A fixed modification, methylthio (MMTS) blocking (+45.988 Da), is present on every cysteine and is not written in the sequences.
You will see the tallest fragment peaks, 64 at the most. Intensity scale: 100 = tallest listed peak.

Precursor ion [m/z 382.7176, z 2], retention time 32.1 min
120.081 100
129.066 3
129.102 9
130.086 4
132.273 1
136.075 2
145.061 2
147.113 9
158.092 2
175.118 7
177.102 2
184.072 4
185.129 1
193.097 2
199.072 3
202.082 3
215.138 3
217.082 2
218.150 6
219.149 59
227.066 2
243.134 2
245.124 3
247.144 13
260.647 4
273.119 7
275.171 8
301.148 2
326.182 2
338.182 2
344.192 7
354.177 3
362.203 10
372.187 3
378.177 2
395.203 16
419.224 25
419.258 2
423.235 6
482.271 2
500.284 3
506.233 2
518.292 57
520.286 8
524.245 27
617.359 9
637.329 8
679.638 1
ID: FVVGSGAK
Match probability: 0.99
Modifications: none
Elemental formula: C35H57N9O10
Calculated monoisotopic mass: 763.4228 Da
Mass error: -2.9 ppm
Share of listed intensity explained: 74%
Bond coverage: 7 of 7
Precursor neutral mass: 763.421 Da
Stretches of unproven order: none
Fragment assignments: {"120.081": "immonium F", "129.066": "int. GA", "129.102": "y(1)-H2O", "130.086": "y(1)-NH3", "145.061": "int. GS", "147.113": "y(1)", "184.072": "int. GSG-H2O", "202.082": "int. GSG", "218.150": "y(2)", "219.149": "a(2)", "247.144": "b(2)", "273.119": "int. GSGA", "275.171": "y(3)", "301.148": "int. VGSG", "344.192": "y(4)-H2O", "362.203": "y(4)", "419.224": "y(5)", "500.284": "y(6)-H2O", "518.292": "y(6)", "617.359": "y(7)"}

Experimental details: Organism(s): Marchantia polymorpha. Proteolysis: trypsin. Instrument: Orbitrap Exploris 480; fragmentation: HCD.